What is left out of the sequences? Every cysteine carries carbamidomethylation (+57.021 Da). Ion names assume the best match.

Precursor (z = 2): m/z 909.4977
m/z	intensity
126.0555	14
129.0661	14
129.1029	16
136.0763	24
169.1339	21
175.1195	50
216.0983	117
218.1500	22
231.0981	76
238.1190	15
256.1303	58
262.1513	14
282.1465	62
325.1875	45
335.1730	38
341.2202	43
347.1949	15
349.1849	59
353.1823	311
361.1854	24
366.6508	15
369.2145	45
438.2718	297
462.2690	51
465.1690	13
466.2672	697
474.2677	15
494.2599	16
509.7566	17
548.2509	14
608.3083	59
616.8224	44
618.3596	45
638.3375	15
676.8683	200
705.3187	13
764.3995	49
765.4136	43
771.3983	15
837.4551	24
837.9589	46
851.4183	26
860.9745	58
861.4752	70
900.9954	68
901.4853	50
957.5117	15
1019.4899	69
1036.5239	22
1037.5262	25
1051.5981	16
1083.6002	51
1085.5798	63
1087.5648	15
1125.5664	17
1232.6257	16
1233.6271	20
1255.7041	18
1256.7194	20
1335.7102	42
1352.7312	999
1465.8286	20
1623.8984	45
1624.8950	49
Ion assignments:
ion	m/z
y1 +R	175.12
y3 +GE	361.19
y4 +L	474.27
y8	957.51
y9 +Q	1085.58
y12 +PGL	1352.73
y12^2	676.87
y13 +I	1465.83
y15 +SA	1623.90
y16^2 +P	860.97
b3 +PPS	282.15
b4 +A	353.18
b5 +I	466.27
b9	861.48
y12-NH3	1335.71
b4-H2O	335.17
a4	325.19
a5	438.27
p-NH3^2	901.00
int(PSA-H2O)	238.12
int(PSA)	256.13
int(PSAI)	369.21
y15+i	1624.90
Peptide: PPSAIPGLQNQQLLGER - 0.99
Mods: none
Chemical formula: C79H132N24O25
Cleavages seen: 10 of 16
Source protein: Voltage-dependent L-type calcium channel subunit beta-3 (CACNB3, P54284)
Position in protein: 372-388

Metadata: In terms of species, the sample is from Homo sapiens. Tandem mass spectra were obtained by HCD.